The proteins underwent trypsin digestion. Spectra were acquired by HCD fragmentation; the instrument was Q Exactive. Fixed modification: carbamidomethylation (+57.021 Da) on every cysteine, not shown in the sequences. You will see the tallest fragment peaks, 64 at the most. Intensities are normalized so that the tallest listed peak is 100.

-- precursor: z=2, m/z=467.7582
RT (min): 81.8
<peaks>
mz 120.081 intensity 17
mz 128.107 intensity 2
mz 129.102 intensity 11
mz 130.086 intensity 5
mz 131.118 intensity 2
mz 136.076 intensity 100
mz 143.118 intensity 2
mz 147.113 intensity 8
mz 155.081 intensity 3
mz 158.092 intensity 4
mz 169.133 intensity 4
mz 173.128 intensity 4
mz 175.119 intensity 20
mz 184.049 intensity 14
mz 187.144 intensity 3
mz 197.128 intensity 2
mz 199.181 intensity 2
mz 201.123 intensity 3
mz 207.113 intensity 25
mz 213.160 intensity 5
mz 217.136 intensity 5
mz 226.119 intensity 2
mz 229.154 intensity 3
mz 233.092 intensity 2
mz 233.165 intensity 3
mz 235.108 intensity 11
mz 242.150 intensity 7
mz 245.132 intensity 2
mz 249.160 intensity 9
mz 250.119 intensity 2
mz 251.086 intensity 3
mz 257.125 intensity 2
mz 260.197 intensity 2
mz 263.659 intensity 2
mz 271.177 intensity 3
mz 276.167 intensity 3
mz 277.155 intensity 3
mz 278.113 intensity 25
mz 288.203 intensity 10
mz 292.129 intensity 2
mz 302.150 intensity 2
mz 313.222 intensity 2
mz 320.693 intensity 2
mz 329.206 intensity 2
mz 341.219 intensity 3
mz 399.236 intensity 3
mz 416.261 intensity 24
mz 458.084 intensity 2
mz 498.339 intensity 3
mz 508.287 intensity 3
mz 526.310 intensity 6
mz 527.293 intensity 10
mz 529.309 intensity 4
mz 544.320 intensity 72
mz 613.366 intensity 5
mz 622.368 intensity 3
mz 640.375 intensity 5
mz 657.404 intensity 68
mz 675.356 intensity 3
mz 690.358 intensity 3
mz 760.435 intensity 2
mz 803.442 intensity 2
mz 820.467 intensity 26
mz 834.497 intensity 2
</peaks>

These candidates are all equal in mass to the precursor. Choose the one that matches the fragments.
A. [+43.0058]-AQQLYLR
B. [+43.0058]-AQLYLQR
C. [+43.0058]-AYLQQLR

Candidate C. The b and y ion matches total 3 for A, 3 for B and 8 for C.

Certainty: very likely
Explained peaks: 136.076: immonium Y, 158.092: y1-17, 175.119: y1, 242.150: internal-LQ, 249.160: internal-YL-28, 250.119: a2, 257.125: internal-QQ, 271.177: y2-17, 277.155: internal-YL, 278.113: b2, 288.203: y2, 320.693: y5-17(2+), 329.206: y5(2+), 399.236: y3-17, 416.261: y3, 526.310: y4-18, 527.293: y4-17, 544.320: y4, 640.375: y5-17, 657.404: y5, 803.442: y6-17, 820.467: y6